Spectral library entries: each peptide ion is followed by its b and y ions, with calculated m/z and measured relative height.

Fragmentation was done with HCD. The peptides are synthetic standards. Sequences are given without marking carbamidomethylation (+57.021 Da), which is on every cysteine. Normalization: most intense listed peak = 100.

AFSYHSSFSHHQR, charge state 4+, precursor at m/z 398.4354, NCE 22
175.119 | 1 y1
219.113 | 6 b2
220.622 | 4 y3 2+
289.151 | 2 y4 2+
303.178 | 2 y2
332.667 | 1 y5 2+
374.844 | 23 y9 3+
406.202 | 1 y6 2+
429.199 | 10 y10 3+
440.236 | 6 y3
449.718 | 3 y7 2+
458.210 | 100 y11 3+
493.234 | 14 y8 2+
507.232 | 51 y12 3+
561.763 | 16 y9 2+
577.295 | 1 y4
643.295 | 4 y10 2+
664.327 | 1 y5
686.811 | 3 y11 2+
898.428 | 1 y7
985.460 | 1 y8

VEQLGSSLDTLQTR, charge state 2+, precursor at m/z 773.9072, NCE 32
175.119 | 5 y1
229.118 | 25 b2
276.167 | 9 y2
357.177 | 56 b3
404.225 | 10 y3
467.254 | 1 y8 2+
470.261 | 5 b4
517.309 | 7 y4
527.282 | 2 b5
539.280 | 1 y10 2+
595.822 | 1 y11 2+
614.314 | 1 b6
618.357 | 31 y5
659.852 | 1 y12 2+
701.346 | 1 b7
724.373 | 1 y13 2+
733.384 | 27 y6
846.468 | 17 y7
929.457 | 1 b9
933.500 | 28 y8
1020.532 | 26 y9
1077.553 | 100 y10
1190.638 | 38 y11
1318.696 | 7 y12
1447.739 | 1 y13

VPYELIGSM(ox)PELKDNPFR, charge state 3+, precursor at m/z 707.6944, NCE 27
175.119 | 6 y1
197.128 | 25 b2
322.187 | 1 y2
360.192 | 7 b3
388.706 | 2 y6 2+
419.240 | 5 y3
445.248 | 5 y7 2+
489.234 | 17 b4
509.769 | 1 y8 2+
533.283 | 17 y4
558.296 | 20 y9 2+
602.318 | 15 b5
631.814 | 7 y10 2+
648.310 | 13 y5
675.330 | 78 y11 2+
703.840 | 100 y12 2+
715.403 | 9 b6
760.382 | 68 y13 2+
772.424 | 2 b7
776.405 | 12 y6
794.900 | 3 b14 2+
816.924 | 44 y14 2+
859.456 | 1 b8
881.446 | 39 y15 2+
889.489 | 8 y7
962.977 | 42 y16 2+
1006.491 | 4 b9
1011.504 | 10 y17 2+
1018.532 | 1 y8
1115.584 | 20 y9
1232.587 | 1 b11
1262.620 | 1 y10
1345.671 | 1 b12
1349.652 | 1 y11
1406.673 | 3 y12
1519.757 | 1 y13

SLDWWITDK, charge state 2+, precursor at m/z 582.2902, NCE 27
147.113 | 3 y1
201.123 | 50 b2
262.140 | 7 y2
316.150 | 27 b3
363.187 | 26 y3
424.719 | 2 y6 2+
476.271 | 19 y4
482.232 | 2 y7 2+
502.230 | 6 b4
538.774 | 2 y8 2+
662.351 | 36 y5
688.309 | 3 b5
801.393 | 1 b6
848.430 | 30 y6
902.441 | 1 b7
963.457 | 100 y7
1076.541 | 1 y8

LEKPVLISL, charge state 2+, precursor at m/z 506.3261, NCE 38
132.102 | 64 y1
219.134 | 100 y2
243.134 | 11 b2
371.229 | 12 b3
468.282 | 2 b4
567.350 | 14 b5
680.434 | 33 b6
769.518 | 5 y7
793.518 | 7 b7
898.561 | 3 y8

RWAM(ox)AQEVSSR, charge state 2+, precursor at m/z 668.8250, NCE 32
175.119 | 100 y1
262.151 | 13 y2
343.188 | 9 b2
349.183 | 12 y3
414.225 | 10 b3
445.203 | 11 b7 2+
448.251 | 89 y4
494.737 | 9 b8 2+
760.356 | 10 b6
776.390 | 19 y7
889.398 | 48 b7
988.467 | 27 b8
994.462 | 17 y9
1075.499 | 11 b9
1180.542 | 34 y10

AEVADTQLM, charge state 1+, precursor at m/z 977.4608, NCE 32
150.058 | 23 y1
201.087 | 96 b2
263.142 | 9 y2
300.155 | 100 b3
371.193 | 25 b4
391.201 | 11 y3
486.219 | 18 b5
587.267 | 27 b6
715.326 | 15 b7

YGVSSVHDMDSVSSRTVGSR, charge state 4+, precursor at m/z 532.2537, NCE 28
175.119 | 3 y1
221.092 | 14 b2
320.160 | 2 b3
425.230 | 2 y8 2+
474.765 | 1 y9 2+
511.907 | 13 y14 3+
518.281 | 10 y10 2+
544.930 | 5 y15 3+
573.941 | 7 y16 3+
575.794 | 3 y11 2+
602.951 | 54 y17 3+
603.281 | 43 b17 3+
635.974 | 36 y18 3+
641.314 | 10 y12 2+
654.981 | 100 y19 3+
698.828 | 16 y13 2+
767.357 | 18 y14 2+
816.892 | 2 y15 2+
860.408 | 2 y16 2+
903.924 | 6 y17 2+
904.418 | 7 b17 2+

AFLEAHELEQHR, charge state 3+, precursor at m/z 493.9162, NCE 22
175.119 | 1 y1
219.113 | 17 b2
220.622 | 1 y3 2+
285.143 | 1 y4 2+
312.178 | 1 y2
332.197 | 2 b3
335.171 | 1 b6 2+
341.685 | 1 y5 2+
399.693 | 1 b7 2+
406.206 | 1 y6 2+
440.236 | 1 y3
456.235 | 1 b8 2+
461.239 | 1 b4
474.736 | 3 y7 2+
510.254 | 8 y8 2+
520.756 | 1 b9 2+
569.279 | 1 y4
574.776 | 22 y9 2+
631.318 | 100 y10 2+
653.315 | 1 b11 2+
669.336 | 1 b6
682.363 | 1 y5
704.852 | 9 y11 2+
798.378 | 1 b7
811.406 | 1 y6
948.465 | 1 y7
1019.502 | 1 y8
1040.505 | 1 b9

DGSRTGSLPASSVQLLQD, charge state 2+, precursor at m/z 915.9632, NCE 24
134.045 | 1 y1
262.103 | 61 y2
375.187 | 34 y3
416.189 | 4 b4
436.217 | 1 b9 2+
471.736 | 1 b10 2+
488.271 | 15 y4
517.237 | 3 b5
558.768 | 4 b12 2+
574.258 | 2 b6
608.302 | 7 b13 2+
616.330 | 17 y5
661.290 | 7 b7
672.331 | 56 b14 2+
715.398 | 5 y6
728.873 | 100 b15 2+
774.374 | 96 b8
785.415 | 43 b16 2+
802.430 | 3 y7
849.444 | 23 b17 2+
858.450 | 1 y17 2+
871.427 | 3 b9
889.463 | 4 y8
942.464 | 17 b10
960.500 | 1 y9
1029.496 | 11 b11
1057.552 | 36 y10
1116.528 | 9 b12
1170.636 | 3 y11
1215.596 | 24 b13
1314.690 | 1 y13
1343.655 | 15 b14
1456.739 | 11 b15
1569.823 | 5 b16

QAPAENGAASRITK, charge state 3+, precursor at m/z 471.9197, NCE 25
147.113 | 5 y1
200.103 | 9 b2
248.160 | 1 y2
297.156 | 1 b3
338.211 | 2 y6 2+
361.245 | 1 y3
373.730 | 1 y7 2+
402.240 | 3 y8 2+
459.262 | 8 y9 2+
497.235 | 1 b5
517.346 | 1 y4
523.783 | 10 y10 2+
527.257 | 1 b11 2+
559.302 | 17 y11 2+
604.378 | 3 y5
607.828 | 100 y12 2+
634.323 | 2 b13 2+
643.347 | 7 y13 2+
668.300 | 1 b7
675.415 | 7 y6
746.452 | 2 y7
803.473 | 2 y8
917.516 | 1 y9
1046.559 | 1 y10
1117.596 | 1 y11

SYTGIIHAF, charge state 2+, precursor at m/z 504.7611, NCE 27
166.086 | 11 y1
237.123 | 8 y2
251.103 | 43 b2
352.150 | 10 b3
374.182 | 32 y3
379.713 | 8 y7 2+
409.172 | 2 b4
422.222 | 2 b8 2+
461.245 | 1 y8 2+
487.266 | 21 y4
600.350 | 8 y5
657.372 | 43 y6
758.420 | 100 y7
843.436 | 1 b8
921.483 | 1 y8